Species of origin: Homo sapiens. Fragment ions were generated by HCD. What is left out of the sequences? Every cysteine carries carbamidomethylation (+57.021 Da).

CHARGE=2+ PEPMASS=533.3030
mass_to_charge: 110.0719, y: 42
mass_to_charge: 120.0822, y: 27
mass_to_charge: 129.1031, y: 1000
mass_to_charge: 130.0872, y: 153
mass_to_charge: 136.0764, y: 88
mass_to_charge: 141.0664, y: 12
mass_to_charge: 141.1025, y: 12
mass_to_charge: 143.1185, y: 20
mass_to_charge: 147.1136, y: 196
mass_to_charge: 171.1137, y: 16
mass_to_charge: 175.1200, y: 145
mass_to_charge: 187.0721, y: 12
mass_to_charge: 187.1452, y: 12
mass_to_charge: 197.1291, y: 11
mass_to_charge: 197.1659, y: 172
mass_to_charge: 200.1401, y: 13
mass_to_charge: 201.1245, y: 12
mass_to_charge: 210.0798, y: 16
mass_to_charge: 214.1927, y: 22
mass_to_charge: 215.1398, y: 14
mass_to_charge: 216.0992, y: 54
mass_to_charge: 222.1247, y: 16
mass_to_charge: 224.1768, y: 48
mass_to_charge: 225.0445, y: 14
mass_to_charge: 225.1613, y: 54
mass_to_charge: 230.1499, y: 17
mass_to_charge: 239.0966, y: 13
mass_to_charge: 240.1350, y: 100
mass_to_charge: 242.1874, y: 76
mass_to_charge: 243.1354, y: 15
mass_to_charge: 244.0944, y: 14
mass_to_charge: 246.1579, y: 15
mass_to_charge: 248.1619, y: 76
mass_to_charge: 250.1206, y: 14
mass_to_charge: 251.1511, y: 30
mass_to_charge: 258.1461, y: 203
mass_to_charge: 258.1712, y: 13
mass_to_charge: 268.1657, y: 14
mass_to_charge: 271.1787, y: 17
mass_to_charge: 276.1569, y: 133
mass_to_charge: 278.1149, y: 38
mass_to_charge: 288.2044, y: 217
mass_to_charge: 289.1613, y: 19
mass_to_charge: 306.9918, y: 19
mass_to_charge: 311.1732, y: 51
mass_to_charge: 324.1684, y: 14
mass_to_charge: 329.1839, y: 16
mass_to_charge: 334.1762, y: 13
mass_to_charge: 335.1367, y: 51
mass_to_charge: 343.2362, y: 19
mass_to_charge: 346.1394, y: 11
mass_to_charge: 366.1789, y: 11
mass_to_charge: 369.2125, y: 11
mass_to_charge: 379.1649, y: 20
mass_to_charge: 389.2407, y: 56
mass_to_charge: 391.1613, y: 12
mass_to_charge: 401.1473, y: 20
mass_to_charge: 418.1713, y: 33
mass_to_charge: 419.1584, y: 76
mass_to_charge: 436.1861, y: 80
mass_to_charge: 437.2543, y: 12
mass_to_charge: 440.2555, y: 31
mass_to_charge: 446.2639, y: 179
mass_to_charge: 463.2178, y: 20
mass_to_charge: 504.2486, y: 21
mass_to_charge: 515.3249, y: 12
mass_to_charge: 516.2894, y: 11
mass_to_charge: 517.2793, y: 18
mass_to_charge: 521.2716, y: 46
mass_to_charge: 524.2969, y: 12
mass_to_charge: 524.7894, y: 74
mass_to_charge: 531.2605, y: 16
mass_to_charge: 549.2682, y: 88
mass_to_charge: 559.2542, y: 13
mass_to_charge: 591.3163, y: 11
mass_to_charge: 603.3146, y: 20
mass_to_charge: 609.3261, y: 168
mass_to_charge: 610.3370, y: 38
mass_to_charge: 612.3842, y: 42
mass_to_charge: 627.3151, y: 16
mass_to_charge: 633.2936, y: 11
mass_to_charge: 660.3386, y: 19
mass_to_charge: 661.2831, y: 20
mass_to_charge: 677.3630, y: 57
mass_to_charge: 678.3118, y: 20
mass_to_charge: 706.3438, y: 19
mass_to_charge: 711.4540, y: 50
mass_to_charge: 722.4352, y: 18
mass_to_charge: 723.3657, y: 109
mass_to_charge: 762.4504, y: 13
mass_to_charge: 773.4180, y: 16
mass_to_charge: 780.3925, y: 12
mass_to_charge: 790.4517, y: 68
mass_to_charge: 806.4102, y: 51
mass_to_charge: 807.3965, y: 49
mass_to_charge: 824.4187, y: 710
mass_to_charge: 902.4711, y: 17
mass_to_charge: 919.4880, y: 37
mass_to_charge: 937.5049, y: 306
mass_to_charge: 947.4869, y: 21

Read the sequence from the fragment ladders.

Precursor at m/z 533.3030 and 2+, hence neutral mass 1064.591 Da.

The y-ion series, read from the C-terminus, with a start of 19.018 (water plus a proton):
y1 147.1136: +128.0958 = K
y2 276.1569: +129.0433 = E
y3 389.2407: +113.0838 = L/I
y4 446.2639: +57.0232 = G
y5 609.3261: +163.0622 = Y
y6 723.3657: +114.0396 = N
y7 824.4187: +101.0530 = T
y8 937.5049: +113.0862 = L/I
MH+ - last y ion: 128.09 = K

b ladder as read from the N-terminus, with a proton (1.007) as the base:
b2 242.1874: +241.1801 = a gap consistent with K + L/I
b3 343.2362: +101.0488 = T
b(n) 677.3630: +334.1268 = a gap that this step does not resolve
b(n) 790.4517: +113.0887 = L/I
b(n) 919.4880: +129.0363 = E
The last b ion falls 128.10 short of MH+ minus water, which corresponds to K

The matching peptide is KITNYGIEK; 1064.587 Da is its calculated mass. Telling L from I takes more than these masses.

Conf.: 99%
Matched peaks: y1-H2O (129.10); y1-NH3 (130.09); immonium Y (136.08); int(GI-CO) (143.12); y1 (147.11); int(GI) (171.11); int(IT-CO) (187.15); int(IT-H2O) (197.13); a2 (214.19); int(IT) (215.14); int(TN) (216.10); b2-H2O (224.18); b2-NH3 (225.16); b2 (242.19); int(IE) (243.14); int(NY-CO) (250.12); y2-H2O (258.15); y2 (276.16); int(NY) (278.11); int(ITN-H2O) (311.17); int(ITN) (329.18); int(YGI) (334.18); int(NYG) (335.14); b3 (343.24); int(TNY) (379.16); y3 (389.24); int(TNYG) (436.19); b4-NH3 (440.26); y4 (446.26); int(YGIE) (463.22); parent-H2O²⁺ (524.30); parent-NH3²⁺ (524.79); y5-H2O (591.32); b5-NH3 (603.31); y5 (609.33); b6-NH3 (660.34); b6 (677.36); y6-NH3 (706.34); y6 (723.37); a7 (762.45); b7-NH3 (773.42); b7 (790.45); y7-H2O (806.41); y7-NH3 (807.40); y7 (824.42); b8-NH3 (902.47); b8 (919.49); y8 (937.50)